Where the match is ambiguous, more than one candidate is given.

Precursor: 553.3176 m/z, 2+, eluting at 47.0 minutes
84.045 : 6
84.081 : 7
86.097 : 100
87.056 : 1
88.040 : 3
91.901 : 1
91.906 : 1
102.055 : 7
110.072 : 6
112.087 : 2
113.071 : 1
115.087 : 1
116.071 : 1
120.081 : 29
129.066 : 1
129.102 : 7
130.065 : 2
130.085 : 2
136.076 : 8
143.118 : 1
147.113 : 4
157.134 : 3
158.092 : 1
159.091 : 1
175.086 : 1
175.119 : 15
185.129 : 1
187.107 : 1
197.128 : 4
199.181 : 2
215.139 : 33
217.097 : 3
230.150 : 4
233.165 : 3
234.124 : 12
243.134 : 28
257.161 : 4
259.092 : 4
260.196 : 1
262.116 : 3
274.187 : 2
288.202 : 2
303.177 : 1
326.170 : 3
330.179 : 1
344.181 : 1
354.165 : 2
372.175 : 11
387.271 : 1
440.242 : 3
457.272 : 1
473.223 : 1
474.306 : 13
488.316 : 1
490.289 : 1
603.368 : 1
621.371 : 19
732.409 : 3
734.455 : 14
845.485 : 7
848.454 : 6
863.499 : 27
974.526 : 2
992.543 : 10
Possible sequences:
1) IEELFSIVR	high
Mods: none | Elemental formula: C51H84N12O15 | Monoisotopic mass: 1104.6179 Da | Intensity explained: 75% | Bonds covered: 8 of 8 | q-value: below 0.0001 | Protein: Anaphase-promoting complex subunit 2 (ANAPC2, Q9UJX6) | Precursor neutral mass: 1104.621 Da | Order taken from the database: none
Marked peaks:
84.045 : 6 (imm(E-H2O))
84.081 : 7 (?)
86.097 : 100 (imm(L/I))
87.056 : 1 (?)
88.040 : 3 (?)
91.901 : 1 (?)
91.906 : 1 (?)
102.055 : 7 (imm(E))
110.072 : 6 (?)
112.087 : 2 (imm(R-NH3))
113.071 : 1 (?)
115.087 : 1 (?)
116.071 : 1 (?)
120.081 : 29 (imm(F))
129.066 : 1 (?)
129.102 : 7 (?)
130.065 : 2 (?)
130.085 : 2 (?)
136.076 : 8 (?)
143.118 : 1 (?)
147.113 : 4 (?)
157.134 : 3 (?)
158.092 : 1 (y1-NH3)
159.091 : 1 (?)
175.086 : 1 (?)
175.119 : 15 (y1)
185.129 : 1 (?)
187.107 : 1 (?)
197.128 : 4 (?)
199.181 : 2 (?)
215.139 : 33 (a2)
217.097 : 3 (?)
230.150 : 4 (?)
233.165 : 3 (?)
234.124 : 12 (?)
243.134 : 28 (b2)
257.161 : 4 (y2-NH3)
259.092 : 4 (internal EE)
260.196 : 1 (?)
262.116 : 3 (?)
274.187 : 2 (y2)
288.202 : 2 (?)
303.177 : 1 (?)
326.170 : 3 (?)
330.179 : 1 (?)
344.181 : 1 (a3)
354.165 : 2 (b3-H2O)
372.175 : 11 (b3)
387.271 : 1 (y3)
440.242 : 3 (?)
457.272 : 1 (y4-NH3)
473.223 : 1 (?)
474.306 : 13 (y4)
488.316 : 1 (?)
490.289 : 1 (?)
603.368 : 1 (?)
621.371 : 19 (y5)
732.409 : 3 (?)
734.455 : 14 (y6)
845.485 : 7 (y7-H2O)
848.454 : 6 (?)
863.499 : 27 (y7)
974.526 : 2 (y8-H2O)
992.543 : 10 (y8)

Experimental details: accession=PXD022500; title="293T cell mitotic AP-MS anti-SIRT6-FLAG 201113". The sample comes from Homo sapiens. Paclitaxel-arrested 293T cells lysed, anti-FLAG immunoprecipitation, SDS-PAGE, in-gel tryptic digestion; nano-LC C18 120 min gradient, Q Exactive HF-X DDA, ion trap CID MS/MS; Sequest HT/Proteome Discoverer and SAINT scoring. Sample conditions: strain: HEK293T; material: cells; treatment: paclitaxel (mitotic arrest); time: mitosis; medium: DMEM with 10% fetal bovine serum; extract: anti-FLAG immunoprecipitation, in-gel digest. Protein cleavage by trypsin. Spectra were acquired by HCD fragmentation.